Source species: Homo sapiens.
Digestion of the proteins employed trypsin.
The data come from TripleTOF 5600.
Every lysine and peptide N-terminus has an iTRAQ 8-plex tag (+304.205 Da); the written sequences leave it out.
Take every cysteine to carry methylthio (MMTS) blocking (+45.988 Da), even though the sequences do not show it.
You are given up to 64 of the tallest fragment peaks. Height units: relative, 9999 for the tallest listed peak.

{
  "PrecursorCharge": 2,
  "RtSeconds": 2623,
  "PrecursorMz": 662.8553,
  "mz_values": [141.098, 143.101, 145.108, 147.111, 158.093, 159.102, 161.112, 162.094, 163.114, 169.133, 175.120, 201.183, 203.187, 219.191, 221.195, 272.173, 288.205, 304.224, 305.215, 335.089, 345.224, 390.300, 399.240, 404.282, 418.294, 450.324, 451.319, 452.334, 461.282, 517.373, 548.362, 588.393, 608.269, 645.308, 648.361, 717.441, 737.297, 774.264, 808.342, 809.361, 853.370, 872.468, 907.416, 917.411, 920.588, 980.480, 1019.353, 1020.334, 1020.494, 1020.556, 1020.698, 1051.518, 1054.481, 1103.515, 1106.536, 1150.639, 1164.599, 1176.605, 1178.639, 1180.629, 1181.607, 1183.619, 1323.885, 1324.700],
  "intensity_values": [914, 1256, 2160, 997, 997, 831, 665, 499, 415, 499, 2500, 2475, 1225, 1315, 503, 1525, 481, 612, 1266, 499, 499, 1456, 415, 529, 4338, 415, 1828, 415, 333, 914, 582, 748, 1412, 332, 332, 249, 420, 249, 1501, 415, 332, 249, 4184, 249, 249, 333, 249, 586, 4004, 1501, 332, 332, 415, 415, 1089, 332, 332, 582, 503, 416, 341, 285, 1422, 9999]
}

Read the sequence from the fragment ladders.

A precursor at m/z 662.8553 with charge 2+ means a neutral mass of 1323.696 Da.

The y series is read from the C-terminus and starts from water plus a proton (19.018):
y1 175.120: +156.102 = R
y3 345.224: +170.104 = a gap that could be A + V, or G + L/I
y5 608.269: +263.045 = a gap that could be C(+45.99) + N
y6 737.297: +129.028 = E
y7 808.342: +71.045 = A
y8 907.416: +99.074 = V
The whole peptide (MH+) lies 417.29 above the last y ion, matching L/I with the terminal +304.21

The b-ion series, read from the N-terminus, with a start of 1.007 (one proton):
b1 418.294: +417.287 = L/I with the terminal +304.21
b2 517.373: +99.079 = V
b3 588.393: +71.020 = A
b4 717.441: +129.048 = E
b6 980.480: +263.039 = a gap that could be C(+45.99) + N
b7 1051.518: +71.038 = A
Step from the final b ion to the whole peptide (MH+ - H2O): 255.17 = a gap that could be R + V

From b 1051.518, y 175.120 and the neutral mass: 99.07 = V

These steps get as far as LVAE<263.039>AVR, leaving the gaps open. L = Leu or Ile.

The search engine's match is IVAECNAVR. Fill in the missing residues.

C[Methylthio]N accounts for the 263.039 gap (calc. 263.040).
Whole peptide: calculated 1323.695 Da, measured 1323.696.

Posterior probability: 0.99
Explained peaks: 158.093: y1-NH3 | 175.120: y1 | 345.224: y3 | 390.300: a1 | 418.294: b1 | 517.373: b2 | 588.393: b3 | 608.269: y5 | 717.441: b4 | 737.297: y6 | 808.342: y7 | 907.416: y8 | 980.480: b6 | 1051.518: b7 | 1324.700: p